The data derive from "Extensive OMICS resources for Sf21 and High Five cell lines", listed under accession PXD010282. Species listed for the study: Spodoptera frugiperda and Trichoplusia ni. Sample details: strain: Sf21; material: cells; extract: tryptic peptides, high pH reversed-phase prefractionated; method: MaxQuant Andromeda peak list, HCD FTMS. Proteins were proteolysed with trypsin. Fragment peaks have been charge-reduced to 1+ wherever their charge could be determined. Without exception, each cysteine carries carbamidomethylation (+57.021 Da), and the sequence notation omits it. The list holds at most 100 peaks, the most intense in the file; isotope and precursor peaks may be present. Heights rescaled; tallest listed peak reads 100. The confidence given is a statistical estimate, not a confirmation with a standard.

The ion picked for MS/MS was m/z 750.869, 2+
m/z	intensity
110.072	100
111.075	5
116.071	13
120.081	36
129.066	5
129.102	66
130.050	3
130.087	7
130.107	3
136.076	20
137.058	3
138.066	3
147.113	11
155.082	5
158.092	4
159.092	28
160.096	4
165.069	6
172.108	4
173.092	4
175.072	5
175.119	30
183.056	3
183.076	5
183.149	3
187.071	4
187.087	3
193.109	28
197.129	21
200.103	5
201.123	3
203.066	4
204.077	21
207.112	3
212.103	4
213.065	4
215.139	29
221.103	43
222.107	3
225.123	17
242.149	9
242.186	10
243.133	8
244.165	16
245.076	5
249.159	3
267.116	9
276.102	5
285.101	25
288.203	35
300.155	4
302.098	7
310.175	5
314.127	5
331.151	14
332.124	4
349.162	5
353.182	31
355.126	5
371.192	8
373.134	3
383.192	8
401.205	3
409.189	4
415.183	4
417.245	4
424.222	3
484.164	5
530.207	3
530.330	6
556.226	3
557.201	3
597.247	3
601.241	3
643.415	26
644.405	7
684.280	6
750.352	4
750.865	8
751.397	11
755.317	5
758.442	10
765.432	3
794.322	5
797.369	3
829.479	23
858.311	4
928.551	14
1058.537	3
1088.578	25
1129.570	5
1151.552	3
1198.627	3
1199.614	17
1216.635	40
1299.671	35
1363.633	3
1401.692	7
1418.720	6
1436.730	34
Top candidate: HM(ox)QCVADLLELR
Estimated probability: 99%
Other contenders: none found
Mods: oxidation on M2
Chemical formula: C62H105N19O20S2
Intensity explained: 41%
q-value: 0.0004
Measured neutral mass: 1499.723 Da
Labelled peaks:
| m/z | ion |
|---|---|
| 110.07 | immonium H |
| 221.10 | b2-CH4SO |
| 1216.64 | y10 |
| 1299.67 | y11-CH4SO |
| 288.20 | y2 |
| 175.12 | y1 |
| 643.42 | y5 |
| 285.10 | b2 |
| 1088.58 | y9 |
| 829.48 | y7 |
| 1199.61 | y10-NH3 |
| 928.55 | y8 |
| 758.44 | y6 |
| 750.87 | precursor++ |
| 530.33 | y4 |
| 794.32 | b7-CH4SO |
| 349.16 | b3-CH4SO |
| 111.08 | immonium H isotope |
| 417.25 | y3 |
| 158.09 | y1-NH3 |
| 300.16 | internal-ADL |
| 222.11 | b2-CH4SO isotope |
| 1198.63 | y10-H2O |